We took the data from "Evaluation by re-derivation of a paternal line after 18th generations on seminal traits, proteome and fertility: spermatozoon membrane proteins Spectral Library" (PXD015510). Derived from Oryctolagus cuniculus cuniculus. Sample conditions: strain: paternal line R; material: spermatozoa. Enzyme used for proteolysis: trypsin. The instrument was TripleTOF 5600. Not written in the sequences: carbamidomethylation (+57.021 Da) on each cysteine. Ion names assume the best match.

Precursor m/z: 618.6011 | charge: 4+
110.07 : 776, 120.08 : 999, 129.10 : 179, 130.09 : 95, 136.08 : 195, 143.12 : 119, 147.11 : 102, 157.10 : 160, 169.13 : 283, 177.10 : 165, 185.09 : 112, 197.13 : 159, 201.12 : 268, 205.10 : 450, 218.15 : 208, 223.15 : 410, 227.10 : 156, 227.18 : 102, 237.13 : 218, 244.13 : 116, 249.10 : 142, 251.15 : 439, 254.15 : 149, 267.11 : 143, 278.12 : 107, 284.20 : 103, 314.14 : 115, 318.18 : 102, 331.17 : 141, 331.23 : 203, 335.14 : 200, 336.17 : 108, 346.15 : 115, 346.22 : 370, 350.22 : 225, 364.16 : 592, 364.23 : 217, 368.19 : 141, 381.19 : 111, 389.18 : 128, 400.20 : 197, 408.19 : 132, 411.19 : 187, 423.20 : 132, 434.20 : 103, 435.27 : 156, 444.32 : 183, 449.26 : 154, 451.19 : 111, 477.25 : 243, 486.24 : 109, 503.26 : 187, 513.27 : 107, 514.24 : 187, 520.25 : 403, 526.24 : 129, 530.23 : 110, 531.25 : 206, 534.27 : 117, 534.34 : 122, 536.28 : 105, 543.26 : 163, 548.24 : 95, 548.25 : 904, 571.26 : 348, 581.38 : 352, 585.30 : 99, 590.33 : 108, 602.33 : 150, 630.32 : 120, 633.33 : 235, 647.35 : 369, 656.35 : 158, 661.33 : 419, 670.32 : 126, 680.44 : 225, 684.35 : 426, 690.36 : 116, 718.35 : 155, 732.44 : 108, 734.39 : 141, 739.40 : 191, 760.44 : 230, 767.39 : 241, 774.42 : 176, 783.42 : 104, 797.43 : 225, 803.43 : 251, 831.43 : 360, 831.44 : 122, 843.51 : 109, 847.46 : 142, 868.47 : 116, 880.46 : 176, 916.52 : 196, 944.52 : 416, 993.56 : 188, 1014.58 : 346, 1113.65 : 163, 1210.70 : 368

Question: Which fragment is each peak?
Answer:
- 147.11: y1
- 218.15: y2
- 331.23: y3
- 444.32: y4
- 581.38: y5
- 680.44: y6
- 843.51: y7
- 1014.58: y9
- 1113.65: y10
- 1210.70: y11
- 205.10: b2
- 318.18: b3
- 129.10: y1-H2O
- 130.09: y1-NH3
- 201.12: y2-NH3
- 177.10: a2
- 254.15: int. PVG
- 314.14: int. SPE
- 335.14: int. GNY
- 346.15: int. PEH-H2O
- 364.16: int. PEH
- 368.19: int. PVGN
- 400.20: int. YVH
- 411.19: int. PSPE
- 434.20: int. VGNY
- 435.27: int. HLLA
- 451.19: int. SPEH
- 477.25: int. PEHI
- 531.25: int. PVGNY
- 548.25: int. PSPEH
- 590.33: int. PEHIL
- 630.32: int. PVGNYV
- 647.35: int. PEHILG
- 661.33: int. PSPEHI
- 110.07: imm H
- 120.08: imm F
- 136.08: imm Y

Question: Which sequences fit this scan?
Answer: FGLPSPEHILGLPVGNYVHLLAK
ID confidence: almost certain